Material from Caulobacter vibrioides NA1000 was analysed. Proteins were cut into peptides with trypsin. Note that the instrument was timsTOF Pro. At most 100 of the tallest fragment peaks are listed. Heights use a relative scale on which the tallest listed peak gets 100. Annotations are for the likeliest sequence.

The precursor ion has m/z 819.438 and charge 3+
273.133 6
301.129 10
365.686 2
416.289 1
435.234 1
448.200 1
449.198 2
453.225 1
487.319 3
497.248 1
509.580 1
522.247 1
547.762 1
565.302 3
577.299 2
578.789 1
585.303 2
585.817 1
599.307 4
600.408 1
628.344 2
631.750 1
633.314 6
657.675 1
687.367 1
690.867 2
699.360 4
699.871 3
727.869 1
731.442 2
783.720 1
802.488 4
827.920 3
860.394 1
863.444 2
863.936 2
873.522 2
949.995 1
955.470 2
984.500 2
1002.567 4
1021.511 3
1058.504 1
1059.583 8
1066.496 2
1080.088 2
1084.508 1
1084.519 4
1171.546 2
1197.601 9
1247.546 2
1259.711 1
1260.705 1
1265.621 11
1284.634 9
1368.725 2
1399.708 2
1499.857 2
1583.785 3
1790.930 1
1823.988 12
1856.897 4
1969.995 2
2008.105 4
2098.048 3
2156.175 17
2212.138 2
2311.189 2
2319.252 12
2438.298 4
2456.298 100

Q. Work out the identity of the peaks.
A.
416.289 y4
487.319 y5
600.408 y6
731.442 y7
802.488 y8
873.522 y9
1002.567 y10
1059.583 y11
1259.711 y13
1823.988 y18
2156.175 y21
2319.252 y22
301.129 b2
448.200 b3
633.314 b5
365.686 b6++
1084.519 b9
1197.601 b10
599.307 b10++
1284.634 b11
699.360 b12++
727.869 b13++
1583.785 b14
827.920 b15++
863.444 b16++
1856.897 b17
1969.995 b18
2098.048 b20
1066.496 b9-H2O
273.133 a2
2456.298 precursor
565.302 int(PPEQL)
1260.705 y13 isotope

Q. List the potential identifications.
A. HYFGKPPEQLSIGEAAMLAGLVK (high)

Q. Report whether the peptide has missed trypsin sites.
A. Zero.

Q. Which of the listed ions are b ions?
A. b2, b3, b5, b6, b9, b10, b11, b12, b13, b14, b15, b16, b17, b18 and b20.

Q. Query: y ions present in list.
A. y4, y5, y6, y7, y8, y9, y10, y11, y13, y18, y21 and y22.

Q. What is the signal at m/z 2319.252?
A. Identity of m/z 2319.252: y22 - the last 22 residues (YFGKPPEQLSIGEAAMLAGLVK), charge 1+.